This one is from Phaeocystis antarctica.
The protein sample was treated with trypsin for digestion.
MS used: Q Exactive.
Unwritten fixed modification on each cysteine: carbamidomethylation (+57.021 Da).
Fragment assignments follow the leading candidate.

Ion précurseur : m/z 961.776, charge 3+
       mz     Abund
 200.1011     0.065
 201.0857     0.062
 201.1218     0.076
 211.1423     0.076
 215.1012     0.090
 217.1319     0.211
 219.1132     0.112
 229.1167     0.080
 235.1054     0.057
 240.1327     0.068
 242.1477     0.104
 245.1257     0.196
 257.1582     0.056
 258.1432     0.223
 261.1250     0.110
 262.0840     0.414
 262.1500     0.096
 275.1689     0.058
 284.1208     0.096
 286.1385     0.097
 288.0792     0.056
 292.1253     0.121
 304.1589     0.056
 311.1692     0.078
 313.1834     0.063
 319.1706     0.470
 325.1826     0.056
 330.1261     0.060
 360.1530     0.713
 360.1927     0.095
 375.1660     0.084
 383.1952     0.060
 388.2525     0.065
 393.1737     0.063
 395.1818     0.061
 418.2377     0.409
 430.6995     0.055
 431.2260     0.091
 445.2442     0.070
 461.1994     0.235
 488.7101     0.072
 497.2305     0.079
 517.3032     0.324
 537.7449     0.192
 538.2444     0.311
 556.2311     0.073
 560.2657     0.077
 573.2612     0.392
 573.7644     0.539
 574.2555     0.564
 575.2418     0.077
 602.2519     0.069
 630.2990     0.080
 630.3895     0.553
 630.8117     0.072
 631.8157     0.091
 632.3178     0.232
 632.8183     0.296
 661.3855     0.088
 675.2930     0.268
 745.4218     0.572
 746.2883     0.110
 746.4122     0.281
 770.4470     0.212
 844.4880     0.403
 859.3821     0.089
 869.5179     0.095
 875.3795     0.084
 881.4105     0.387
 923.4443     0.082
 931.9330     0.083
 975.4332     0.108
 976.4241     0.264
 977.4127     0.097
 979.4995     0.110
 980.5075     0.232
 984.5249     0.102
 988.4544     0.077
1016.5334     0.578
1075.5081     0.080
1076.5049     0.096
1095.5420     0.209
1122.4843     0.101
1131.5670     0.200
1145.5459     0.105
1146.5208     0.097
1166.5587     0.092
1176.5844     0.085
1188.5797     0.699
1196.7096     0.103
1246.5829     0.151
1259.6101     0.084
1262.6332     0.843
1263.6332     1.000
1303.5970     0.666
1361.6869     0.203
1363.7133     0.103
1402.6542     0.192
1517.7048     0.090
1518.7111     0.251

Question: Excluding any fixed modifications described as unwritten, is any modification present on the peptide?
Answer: None.

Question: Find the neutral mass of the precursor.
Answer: Mass (neutral) 2882.306 Da, computed as (m/z − 1.00728) × 3.

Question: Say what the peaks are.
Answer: 245.1257 [y2-NH3] | 258.1432 [a3] | 262.1500 [y2] | 286.1385 [b3] | 288.0792 [int. DGD] | 319.1706 [y3] | 330.1261 [int. VDD] | 360.1530 [int. PFD] | 375.1660 [int. TYQ-H2O] | 393.1737 [int. TYQ] | 418.2377 [y4] | 461.1994 [int. TPFD] | 517.3032 [y5] | 630.3895 [y6] | 745.4218 [y7] | 844.4880 [y8] | 881.4105 [y17++] | 923.4443 [y18-NH3++] | 931.9330 [y18++] | 1016.5334 [y10] | 1122.4843 [b10] | 1131.5670 [y11] | 1188.5797 [y12] | 1303.5970 [y13] | 1402.6542 [y14] | 1517.7048 [y15]

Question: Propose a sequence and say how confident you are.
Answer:
1) GEVDDTYQITPFDVDGDGDVDLVVGSR [99%]

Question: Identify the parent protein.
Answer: VCBS repeat-containing protein (PANT1444_LOCUS16041, A0A7S0F2Q9), residues 101 to 127.